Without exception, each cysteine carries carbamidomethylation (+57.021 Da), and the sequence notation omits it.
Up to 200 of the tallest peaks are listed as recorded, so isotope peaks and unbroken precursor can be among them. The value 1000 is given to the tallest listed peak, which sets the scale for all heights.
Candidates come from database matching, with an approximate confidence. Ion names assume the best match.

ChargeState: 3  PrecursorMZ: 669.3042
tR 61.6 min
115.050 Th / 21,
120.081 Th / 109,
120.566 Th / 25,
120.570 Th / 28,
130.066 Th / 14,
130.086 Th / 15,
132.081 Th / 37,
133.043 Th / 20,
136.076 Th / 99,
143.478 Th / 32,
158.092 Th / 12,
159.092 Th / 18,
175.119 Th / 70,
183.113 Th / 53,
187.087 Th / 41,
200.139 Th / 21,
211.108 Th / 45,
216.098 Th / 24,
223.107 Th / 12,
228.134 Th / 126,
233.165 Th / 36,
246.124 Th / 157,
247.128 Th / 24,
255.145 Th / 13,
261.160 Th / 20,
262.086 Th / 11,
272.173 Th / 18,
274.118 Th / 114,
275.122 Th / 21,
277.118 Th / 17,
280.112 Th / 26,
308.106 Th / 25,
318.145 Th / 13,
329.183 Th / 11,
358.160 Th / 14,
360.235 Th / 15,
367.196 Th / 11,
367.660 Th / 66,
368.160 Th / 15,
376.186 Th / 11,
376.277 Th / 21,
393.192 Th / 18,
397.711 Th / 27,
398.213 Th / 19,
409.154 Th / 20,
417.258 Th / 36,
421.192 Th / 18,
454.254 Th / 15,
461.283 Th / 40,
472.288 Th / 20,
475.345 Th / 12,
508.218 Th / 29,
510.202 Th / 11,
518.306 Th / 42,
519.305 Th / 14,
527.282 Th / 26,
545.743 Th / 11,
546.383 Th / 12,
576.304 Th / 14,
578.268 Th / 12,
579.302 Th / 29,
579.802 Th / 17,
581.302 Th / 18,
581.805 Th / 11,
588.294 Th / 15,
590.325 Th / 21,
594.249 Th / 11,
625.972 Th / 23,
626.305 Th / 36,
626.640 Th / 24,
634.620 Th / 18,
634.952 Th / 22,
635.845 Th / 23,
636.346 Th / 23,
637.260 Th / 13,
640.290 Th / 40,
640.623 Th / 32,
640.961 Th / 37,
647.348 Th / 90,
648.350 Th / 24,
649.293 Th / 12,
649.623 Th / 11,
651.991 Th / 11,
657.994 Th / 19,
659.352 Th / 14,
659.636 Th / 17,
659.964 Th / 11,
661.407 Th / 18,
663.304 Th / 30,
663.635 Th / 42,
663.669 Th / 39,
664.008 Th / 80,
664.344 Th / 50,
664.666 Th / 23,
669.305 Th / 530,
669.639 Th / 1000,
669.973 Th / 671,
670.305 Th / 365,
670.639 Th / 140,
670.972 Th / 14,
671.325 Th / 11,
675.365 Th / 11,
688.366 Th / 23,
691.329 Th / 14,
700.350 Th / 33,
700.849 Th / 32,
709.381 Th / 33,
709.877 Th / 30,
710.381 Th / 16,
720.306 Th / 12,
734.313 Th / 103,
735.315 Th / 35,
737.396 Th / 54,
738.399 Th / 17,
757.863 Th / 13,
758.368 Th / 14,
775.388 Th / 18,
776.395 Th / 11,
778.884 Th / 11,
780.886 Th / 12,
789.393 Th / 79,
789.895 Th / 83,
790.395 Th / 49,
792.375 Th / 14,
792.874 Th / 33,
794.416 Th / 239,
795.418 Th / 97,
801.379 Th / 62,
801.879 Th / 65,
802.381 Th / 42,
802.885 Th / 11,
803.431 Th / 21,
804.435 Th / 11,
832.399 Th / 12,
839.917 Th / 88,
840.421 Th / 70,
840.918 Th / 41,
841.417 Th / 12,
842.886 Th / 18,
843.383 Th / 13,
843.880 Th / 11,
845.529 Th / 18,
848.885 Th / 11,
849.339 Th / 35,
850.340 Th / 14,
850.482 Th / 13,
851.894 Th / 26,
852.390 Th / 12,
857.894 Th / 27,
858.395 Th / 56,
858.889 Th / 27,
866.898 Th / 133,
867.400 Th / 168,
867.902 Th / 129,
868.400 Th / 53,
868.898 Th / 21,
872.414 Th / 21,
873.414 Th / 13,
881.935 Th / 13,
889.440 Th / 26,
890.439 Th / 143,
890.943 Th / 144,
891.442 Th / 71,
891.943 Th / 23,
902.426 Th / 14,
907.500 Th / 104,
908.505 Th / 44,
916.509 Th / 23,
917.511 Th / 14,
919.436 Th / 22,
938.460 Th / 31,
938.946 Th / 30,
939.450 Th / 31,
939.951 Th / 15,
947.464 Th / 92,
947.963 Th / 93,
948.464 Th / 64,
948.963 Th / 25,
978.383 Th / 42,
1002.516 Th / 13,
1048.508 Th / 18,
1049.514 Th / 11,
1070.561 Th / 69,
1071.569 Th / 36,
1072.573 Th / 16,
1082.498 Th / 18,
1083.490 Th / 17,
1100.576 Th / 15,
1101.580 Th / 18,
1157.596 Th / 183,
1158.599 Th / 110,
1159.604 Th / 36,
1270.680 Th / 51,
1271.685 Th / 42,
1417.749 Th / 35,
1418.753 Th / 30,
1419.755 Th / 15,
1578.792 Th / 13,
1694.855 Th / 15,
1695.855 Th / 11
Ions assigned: imm(F) (120.081), y1-NH3 (158.092), imm(W) (159.092), y1 (175.119), y4-NH3^2+ (228.134), a2 (246.124), a2 13C (247.128), y2-NH3 (255.145), y2 (272.173), b2 (274.118), b2 13C (275.122), y4 (472.288), y15^3+ (578.268), y16^3+ (640.290), y16^3+ 13C (640.623), y16^3+ 13C2 (640.961), prec-H2O^3+ (663.304), prec-NH3^3+ (663.635), prec^3+ (669.305), prec^3+ 13C (669.639), prec^3+ 13C2 (669.973), prec^3+ 13C3 (670.305), y6-NH3 (671.325), y6 (688.366), y13^2+ (757.863), y7-NH3 (758.368), y7 (775.388), y7 13C (776.395), y14-H2O^2+ (792.375), y14-NH3^2+ (792.874), y14^2+ (801.379), y14^2+ 13C (801.879), y14^2+ 13C2 (802.381), y14^2+ 13C3 (802.885), y15-H2O^2+ (857.894), y15-NH3^2+ (858.395), y15-NH3^2+ 13C (858.889), y15^2+ (866.898), y15^2+ 13C (867.400), y15^2+ 13C2 (867.902), y15^2+ 13C3 (868.400), y8-NH3 (872.414), y8-NH3 13C (873.414), y8 (889.440), y9 (1002.516), y10 (1101.580)
Candidates, best first:
#1 SWMSDFIVLNSSESLPR + a calcium ion in place of two protons (+37.947 Da) (site open) (0.90)
Source protein: Condensin complex subunit dpy-26 (dpy-26, G5EGE9) | Observed mass: 2004.891 Da

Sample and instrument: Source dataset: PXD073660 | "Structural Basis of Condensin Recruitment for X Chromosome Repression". The sample was taken from Caenorhabditis elegans. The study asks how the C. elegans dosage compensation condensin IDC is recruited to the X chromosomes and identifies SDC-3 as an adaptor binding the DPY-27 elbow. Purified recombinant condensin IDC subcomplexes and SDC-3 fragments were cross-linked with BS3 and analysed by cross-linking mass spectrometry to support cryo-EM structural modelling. Conditions of this sample: treatment: BS3 cross-linking; dose: 0.5 mM BS3; extract: in-gel trypsin digest of cross-linked bands. Cleavage enzyme: trypsin. MS/MS acquired on Orbitrap Ascend.